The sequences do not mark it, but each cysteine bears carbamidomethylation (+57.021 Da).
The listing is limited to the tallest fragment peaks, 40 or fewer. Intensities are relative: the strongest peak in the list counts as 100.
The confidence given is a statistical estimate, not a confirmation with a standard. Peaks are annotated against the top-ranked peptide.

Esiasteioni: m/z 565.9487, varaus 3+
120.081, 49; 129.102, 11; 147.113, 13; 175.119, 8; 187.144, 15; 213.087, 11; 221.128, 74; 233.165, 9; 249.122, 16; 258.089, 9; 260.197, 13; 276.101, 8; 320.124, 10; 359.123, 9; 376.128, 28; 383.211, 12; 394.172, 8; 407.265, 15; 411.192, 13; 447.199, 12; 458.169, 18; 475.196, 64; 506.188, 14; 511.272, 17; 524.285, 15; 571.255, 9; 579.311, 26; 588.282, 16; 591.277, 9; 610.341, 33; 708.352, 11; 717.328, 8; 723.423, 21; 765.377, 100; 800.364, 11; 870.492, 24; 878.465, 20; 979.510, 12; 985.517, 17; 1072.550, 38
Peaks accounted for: [(120.081, "immonium F"), (129.102, "y1-H2O"), (147.113, "y1"), (260.197, "y2"), (320.124, "GDF internal"), (376.128, "b4"), (407.265, "y3"), (447.199, "a5"), (458.169, "b5-NH3"), (475.196, "b5"), (524.285, "b6-CH4SO"), (571.255, "b6-NH3"), (579.311, "y5"), (588.282, "b6"), (708.352, "y6"), (717.328, "b7"), (765.377, "y7"), (800.364, "b8-H2O"), (878.465, "y8"), (979.510, "y9")]
Matches:
  M(+15.99)GGNVLETLGEGDFIK (0.99)
Chemical formula: C73H118N18O26S; Theoretical neutral mass: 1694.8185 Da; Mass error: +3.4 ppm; Bond coverage: 11 of 15; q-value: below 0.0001; Protein match: phosphoenolpyruvate carboxykinase (GTP) (MEDL_62346, A0A8S3VAP4); Organism: Mytilus edulis

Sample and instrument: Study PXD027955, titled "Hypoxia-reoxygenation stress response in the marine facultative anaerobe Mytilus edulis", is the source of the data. The sample analysed here came from Mytilus edulis. The sample: material: digestive gland mitochondria; extract: phosphoprotein enrichment; treatment: hypoxia-reoxygenation (10 min anoxia, 15 min reoxygenation). Proteolysis was carried out with trypsin. Mass spectrometer: Q Exactive.